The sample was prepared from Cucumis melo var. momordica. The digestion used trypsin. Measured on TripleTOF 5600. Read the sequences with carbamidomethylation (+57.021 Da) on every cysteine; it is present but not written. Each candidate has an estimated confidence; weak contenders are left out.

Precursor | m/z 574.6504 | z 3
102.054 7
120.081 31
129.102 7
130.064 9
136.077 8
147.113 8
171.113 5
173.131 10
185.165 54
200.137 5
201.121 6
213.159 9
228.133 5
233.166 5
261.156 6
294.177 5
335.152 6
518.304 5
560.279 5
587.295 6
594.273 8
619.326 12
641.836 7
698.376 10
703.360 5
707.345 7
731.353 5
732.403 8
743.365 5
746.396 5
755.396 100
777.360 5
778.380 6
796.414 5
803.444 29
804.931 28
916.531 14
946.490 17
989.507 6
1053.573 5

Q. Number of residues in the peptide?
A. 16 residues long.

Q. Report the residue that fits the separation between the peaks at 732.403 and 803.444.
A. Peak-to-peak difference 71.041; matches alanine (A), residue mass 71.037.

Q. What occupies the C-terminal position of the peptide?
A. Lysine [K].

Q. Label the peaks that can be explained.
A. y1 +K 147.113, y6 619.326, y7 +L 732.403, y8 +A 803.444, y9 +I 916.531, y10 +H 1053.573, y12(2+) +DN 641.836, y13(2+) +L 698.376, y14(2+) +N 755.396, y15(2+) +V 804.931, b2 +IV 213.159, b13(2+) 703.360, y1-H2O 129.102, y14-H2O(2+) 746.396, y15-NH3(2+) 796.414, a2 185.165, int GL 171.113, int NL-CO 200.137, int NL 228.133

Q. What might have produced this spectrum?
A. IVNLDNHIALACAGLK (confidence 99%)

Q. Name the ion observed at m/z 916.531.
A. It is y9 at m/z 916.531: the last 9 residues (IALACAGLK), charge 1+.

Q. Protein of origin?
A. Proteasome subunit alpha type (E5676_scaffold255G001160, A0A5A7SKK4), residues 63 to 78.